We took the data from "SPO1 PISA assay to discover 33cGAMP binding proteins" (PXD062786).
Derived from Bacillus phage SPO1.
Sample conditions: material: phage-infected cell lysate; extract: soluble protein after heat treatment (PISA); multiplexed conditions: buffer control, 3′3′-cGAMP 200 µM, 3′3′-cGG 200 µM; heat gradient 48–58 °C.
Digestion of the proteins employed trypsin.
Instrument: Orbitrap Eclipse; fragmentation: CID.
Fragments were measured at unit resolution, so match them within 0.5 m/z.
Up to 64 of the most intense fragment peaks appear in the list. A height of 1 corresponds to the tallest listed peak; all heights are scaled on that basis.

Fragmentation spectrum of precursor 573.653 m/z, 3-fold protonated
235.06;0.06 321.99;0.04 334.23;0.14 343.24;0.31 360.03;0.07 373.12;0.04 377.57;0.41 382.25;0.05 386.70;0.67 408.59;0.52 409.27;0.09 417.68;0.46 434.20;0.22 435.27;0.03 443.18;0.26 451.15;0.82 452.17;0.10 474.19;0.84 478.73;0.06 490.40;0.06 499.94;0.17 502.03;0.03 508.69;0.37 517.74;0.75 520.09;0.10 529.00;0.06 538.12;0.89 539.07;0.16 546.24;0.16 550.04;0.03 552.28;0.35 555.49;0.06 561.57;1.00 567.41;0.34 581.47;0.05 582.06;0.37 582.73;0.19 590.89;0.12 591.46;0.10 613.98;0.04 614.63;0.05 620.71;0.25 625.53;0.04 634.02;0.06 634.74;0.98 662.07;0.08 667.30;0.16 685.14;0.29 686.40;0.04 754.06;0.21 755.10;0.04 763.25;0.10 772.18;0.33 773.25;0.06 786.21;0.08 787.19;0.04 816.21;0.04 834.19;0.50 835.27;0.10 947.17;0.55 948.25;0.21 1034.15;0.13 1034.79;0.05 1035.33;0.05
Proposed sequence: (tmtpro)-DIETALSM(ox)SK(tmtpro)
Certainty: 0.99
Elemental formula: C61[13C]14H129N13[15N]4O25S; Calculated monoisotopic mass: 1717.9417 Da; Measured neutral mass: 1717.937 Da
Matched peaks:
m/z 343.24: y3++
m/z 386.70: y4++
m/z 408.59: b5-H2O++
m/z 417.68: b5++
m/z 443.18: y5++
m/z 451.15: y1
m/z 452.17: y1 isotope
m/z 474.19: b6++
m/z 478.73: y6++
m/z 508.69: b7-H2O++
m/z 517.74: b7++
m/z 520.09: y2-H2O or y7-H2O++
m/z 529.00: y7++
m/z 538.12: y2
m/z 539.07: y2 isotope
m/z 567.41: parent-H2O+++
m/z 582.06: b8-H2O++
m/z 591.46: b8++
m/z 634.74: b9++
m/z 662.07: b3
m/z 685.14: y3
m/z 763.25: b4
m/z 772.18: y4
m/z 773.25: y4 isotope
m/z 816.21: b5-H2O
m/z 834.19: b5
m/z 835.27: b5 isotope